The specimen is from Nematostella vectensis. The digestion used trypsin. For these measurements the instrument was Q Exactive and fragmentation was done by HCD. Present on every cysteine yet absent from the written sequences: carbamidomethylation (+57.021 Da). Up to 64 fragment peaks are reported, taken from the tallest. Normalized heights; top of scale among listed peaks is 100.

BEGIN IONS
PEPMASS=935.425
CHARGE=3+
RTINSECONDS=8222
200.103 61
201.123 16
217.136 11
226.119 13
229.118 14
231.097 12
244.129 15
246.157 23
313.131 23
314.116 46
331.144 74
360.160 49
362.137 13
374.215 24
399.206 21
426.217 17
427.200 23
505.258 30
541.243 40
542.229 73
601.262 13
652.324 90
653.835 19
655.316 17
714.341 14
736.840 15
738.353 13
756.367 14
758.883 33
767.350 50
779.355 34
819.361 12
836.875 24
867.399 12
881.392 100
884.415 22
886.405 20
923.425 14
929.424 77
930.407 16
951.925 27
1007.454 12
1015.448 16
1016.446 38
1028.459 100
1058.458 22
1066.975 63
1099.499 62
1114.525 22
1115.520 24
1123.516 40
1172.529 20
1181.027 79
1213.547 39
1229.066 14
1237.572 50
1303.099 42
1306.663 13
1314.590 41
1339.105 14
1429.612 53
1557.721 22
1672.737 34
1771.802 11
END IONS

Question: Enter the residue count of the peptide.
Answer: It contains 24 residues.

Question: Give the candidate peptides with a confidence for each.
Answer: QAMLDLTEMVDKDTNAFNDFMQAR
Conf.: 0.99
Other candidates: nothing close

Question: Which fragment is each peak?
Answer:
- y2, 246.157
- y3, 374.215
- y4, 505.258
- y5, 652.324
- y6, 767.350
- y7, 881.392
- y8, 1028.459
- y9, 1099.499
- y10, 1213.547
- y11, 1314.590
- y12, 1429.612
- y13, 1557.721
- y13++, 779.355
- y14, 1672.737
- y14++, 836.875
- y15, 1771.802
- y15++, 886.405
- y16++, 951.925
- y17++, 1016.446
- y18++, 1066.975
- y19++, 1123.516
- y20++, 1181.027
- y21++, 1237.572
- y22++, 1303.099
- b2, 200.103
- b3, 331.144
- y17-H2O++, 1007.454
- y18-NH3++, 1058.458
- y20-NH3++, 1172.529
- y21-NH3++, 1229.066
- b3-H2O, 313.131
- b3-NH3, 314.116
- b4-H2O, 426.217
- b4-NH3, 427.200
- b5-H2O, 541.243
- b5-NH3, 542.229
- b6-NH3, 655.316
- b7-NH3, 756.367
- b8-H2O, 884.415
- b9-H2O, 1015.448
- b10-H2O, 1114.525
- b10-NH3, 1115.520
- b13-H2O++, 736.840
- p-H2O+++, 929.424
- LD-CO internal, 201.123
- LD internal, 229.118
- TE internal, 231.097
- DK internal, 244.129
- MLD internal, 360.160
- TEM internal, 362.137

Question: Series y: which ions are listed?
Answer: y2, y3, y4, y5, y6, y7, y8, y9, y10, y11, y12, y13, y14, y15, y16, y17, y18, y19, y20, y21 and y22.

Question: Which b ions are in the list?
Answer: b2 and b3.

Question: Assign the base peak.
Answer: m/z 1028.459 = y8; the last 8 residues (FNDFMQAR), charge 1+.

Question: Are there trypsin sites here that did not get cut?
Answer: 1, after K12.